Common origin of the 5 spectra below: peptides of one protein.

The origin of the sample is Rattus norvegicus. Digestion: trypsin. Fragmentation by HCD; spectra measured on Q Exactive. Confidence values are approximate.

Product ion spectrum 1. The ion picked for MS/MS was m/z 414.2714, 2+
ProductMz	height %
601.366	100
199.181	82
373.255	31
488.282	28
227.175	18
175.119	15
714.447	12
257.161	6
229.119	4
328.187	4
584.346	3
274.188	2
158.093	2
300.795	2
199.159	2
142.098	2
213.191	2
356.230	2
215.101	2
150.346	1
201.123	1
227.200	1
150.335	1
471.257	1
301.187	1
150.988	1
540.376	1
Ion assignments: y1 = 175.119, y2 = 274.188, y3 = 373.255, y4 = 488.282, y5 = 601.366, y5(2+) = 301.187, y6 = 714.447, b2 = 227.175, y1-NH3 = 158.093, y2-NH3 = 257.161, y3-NH3 = 356.230, y4-NH3 = 471.257, y5-NH3 = 584.346, a2 = 199.181, internal-ID-CO = 201.123, internal-DV = 215.101, internal-ID = 229.119, internal-IDV = 328.187
Match: LIIDVVR, probability 99%

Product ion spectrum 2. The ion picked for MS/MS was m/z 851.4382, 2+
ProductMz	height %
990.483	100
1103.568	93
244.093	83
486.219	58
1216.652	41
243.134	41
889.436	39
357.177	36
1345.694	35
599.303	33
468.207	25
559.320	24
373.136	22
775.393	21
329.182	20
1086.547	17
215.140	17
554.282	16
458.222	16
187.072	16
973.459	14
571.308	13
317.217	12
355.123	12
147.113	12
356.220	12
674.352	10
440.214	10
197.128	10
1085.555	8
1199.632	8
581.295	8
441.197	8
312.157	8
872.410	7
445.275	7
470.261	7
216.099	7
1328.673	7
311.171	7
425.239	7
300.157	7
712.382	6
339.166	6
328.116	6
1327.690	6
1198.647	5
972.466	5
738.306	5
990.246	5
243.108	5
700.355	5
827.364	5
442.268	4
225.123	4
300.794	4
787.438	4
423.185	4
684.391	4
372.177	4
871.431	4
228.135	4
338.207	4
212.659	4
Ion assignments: y1 = 147.113, y3 = 317.217, y4 = 445.275, y5 = 559.320, y6 = 674.352, y7 = 775.393, y8 = 889.436, y9 = 990.483, y10 = 1103.568, y11 = 1216.652, y12 = 1345.694, b3 = 244.093, b4 = 357.177, b5 = 486.219, b6 = 599.303, b7 = 712.382, y8-H2O = 871.431, y8-NH3 = 872.410, y9-H2O = 972.466, y9-NH3 = 973.459, y10-H2O = 1085.555, y10-NH3 = 1086.547, y11-H2O = 1198.647, y11-NH3 = 1199.632, y12-H2O = 1327.690, y12-NH3 = 1328.673, b4-H2O = 339.166, b5-H2O = 468.207, b6-H2O = 581.295, a3 = 216.099, a4 = 329.182, a5 = 458.222, a6 = 571.308, a7 = 684.391, internal-GE = 187.072, internal-LT-H2O = 197.128, internal-LT = 215.140, internal-EI-H2O = 225.123, internal-NQ = 243.108, internal-EI = 243.134, internal-GEI = 300.157, internal-IEI-H2O = 338.207, internal-IEI = 356.220, internal-EIE = 372.177, internal-ILTN = 442.268
Match: GGEIEILTNTDNQGIK, probability 99%

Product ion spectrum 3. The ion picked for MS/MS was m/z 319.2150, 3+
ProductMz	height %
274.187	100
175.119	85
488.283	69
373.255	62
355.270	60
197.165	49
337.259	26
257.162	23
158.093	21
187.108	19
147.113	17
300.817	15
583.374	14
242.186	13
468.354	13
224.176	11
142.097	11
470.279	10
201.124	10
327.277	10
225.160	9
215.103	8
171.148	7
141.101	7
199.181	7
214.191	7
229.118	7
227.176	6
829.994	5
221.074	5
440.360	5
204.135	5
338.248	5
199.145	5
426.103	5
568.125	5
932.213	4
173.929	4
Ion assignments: y1 = 175.119, y2 = 274.187, y3 = 373.255, y4 = 488.283, b2 = 242.186, b3 = 355.270, b4 = 468.354, y1-NH3 = 158.093, y2-NH3 = 257.162, b2-H2O = 224.176, b2-NH3 = 225.160, b3-H2O = 337.259, a2 = 214.191, a3 = 327.277, a4 = 440.360, internal-VV-CO = 171.148, internal-DV-CO = 187.108, internal-VV = 199.145, internal-LI-CO = 199.181, internal-ID-CO = 201.124, internal-DV = 215.103, internal-LI = 227.176, internal-ID = 229.118
Match: KLIIDVVR, probability 99%

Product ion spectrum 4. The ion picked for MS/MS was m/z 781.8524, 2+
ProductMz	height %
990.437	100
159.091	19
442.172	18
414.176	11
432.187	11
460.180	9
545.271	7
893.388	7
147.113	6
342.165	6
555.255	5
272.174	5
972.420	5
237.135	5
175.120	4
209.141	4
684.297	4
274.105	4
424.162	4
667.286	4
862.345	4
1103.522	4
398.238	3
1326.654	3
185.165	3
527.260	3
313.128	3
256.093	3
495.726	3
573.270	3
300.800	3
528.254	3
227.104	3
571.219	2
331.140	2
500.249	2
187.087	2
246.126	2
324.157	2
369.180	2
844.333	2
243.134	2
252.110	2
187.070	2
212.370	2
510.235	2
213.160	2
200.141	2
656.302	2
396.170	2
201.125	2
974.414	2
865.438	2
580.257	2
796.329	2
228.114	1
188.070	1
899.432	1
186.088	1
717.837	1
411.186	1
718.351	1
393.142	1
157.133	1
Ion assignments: y1 = 147.113, y4 = 580.257, y5 = 667.286, y6 = 796.329, y7 = 893.388, y8 = 990.437, y8(2+) = 495.726, y9 = 1103.522, b2 = 187.070, b3 = 274.105, b4 = 460.180, b5 = 573.270, y8-H2O = 972.420, b3-H2O = 256.093, b4-H2O = 442.172, b5-H2O = 555.255, a4 = 432.187, a5 = 545.271, internal-PE = 227.104, internal-GSW-H2O = 313.128, internal-PPE = 324.157, internal-GSW = 331.140, internal-PPES = 411.186, internal-PPESC(+57.02) = 571.219, internal-PPESC(+57.02)L = 684.297, immonium W = 159.091
Match: EGSWIPPESC(+57.02)LC(+57.02)K, probability 99%

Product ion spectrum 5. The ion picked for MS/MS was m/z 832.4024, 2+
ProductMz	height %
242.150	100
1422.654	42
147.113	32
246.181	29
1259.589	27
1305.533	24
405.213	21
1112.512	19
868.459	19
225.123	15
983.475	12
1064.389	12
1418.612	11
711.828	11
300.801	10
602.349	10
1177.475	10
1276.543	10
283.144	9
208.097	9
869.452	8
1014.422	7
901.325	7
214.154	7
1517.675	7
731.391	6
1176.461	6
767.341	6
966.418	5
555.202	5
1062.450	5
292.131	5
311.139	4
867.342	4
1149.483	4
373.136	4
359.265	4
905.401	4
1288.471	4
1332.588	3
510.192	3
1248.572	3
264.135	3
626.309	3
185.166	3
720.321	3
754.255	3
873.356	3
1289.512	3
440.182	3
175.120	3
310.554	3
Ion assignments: y1 = 147.113, y2 = 246.181, y3 = 359.265, y5 = 602.349, y6 = 731.391, y7 = 868.459, y8 = 983.475, y9 = 1112.512, y10 = 1259.589, y11 = 1422.654, y11(2+) = 711.828, b2 = 242.150, b3 = 405.213, b8 = 1062.450, b10 = 1305.533, b11 = 1418.612, b12 = 1517.675, y12-NH3(2+) = 767.341, b2-NH3 = 225.123, a2 = 214.154, internal-YF-CO = 283.144, internal-YF = 311.139, internal-ENE = 373.136, internal-YFE = 440.182, internal-HENE = 510.192
Match: LQYFEDHENEIVK, probability 99%

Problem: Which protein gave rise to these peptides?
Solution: IQ motif containing GTPase activating protein 2 (Iqgap2, A0A8I6AM38).